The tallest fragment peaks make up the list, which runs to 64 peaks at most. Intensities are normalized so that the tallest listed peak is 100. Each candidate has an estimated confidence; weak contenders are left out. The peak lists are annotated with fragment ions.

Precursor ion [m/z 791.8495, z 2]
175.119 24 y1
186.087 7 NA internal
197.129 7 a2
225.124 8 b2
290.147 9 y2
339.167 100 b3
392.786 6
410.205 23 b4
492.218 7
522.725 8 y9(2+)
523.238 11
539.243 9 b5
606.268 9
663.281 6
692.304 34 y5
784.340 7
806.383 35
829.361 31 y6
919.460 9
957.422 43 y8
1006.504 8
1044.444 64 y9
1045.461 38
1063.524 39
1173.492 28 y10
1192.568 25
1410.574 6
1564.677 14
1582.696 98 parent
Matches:
#1 [Gln->pyro-Glu]-QINAESGAHC[Carbamidomethyl]ELDR 99%
PTMs: cyclisation to pyroglutamate on the N-terminus and carbamidomethylation on C10
Formula: C63H99N21O25S
Theoretical neutral mass: 1581.6842 Da
Matched intensity: 69%
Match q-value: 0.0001
Source protein: Far upstream element-binding protein 3 isoform X1 (LOC113494229, A0A7E5VJ04)
Residues: 439-452
Taxon: Trichoplusia ni
Order not shown by the fragments: Q1-I2, G7-A8, C10-L12

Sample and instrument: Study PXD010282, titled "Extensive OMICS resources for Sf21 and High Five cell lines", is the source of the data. Species in the dataset: Spodoptera frugiperda and Trichoplusia ni. Conditions of this sample: strain: High Five; material: cells; extract: tryptic peptides, high pH reversed-phase prefractionated; method: MaxQuant Andromeda peak list, HCD FTMS. The protein sample was treated with trypsin for digestion. These are deconvoluted peaks, so an ion of higher charge, the precursor included, can appear at its 1+ m/z.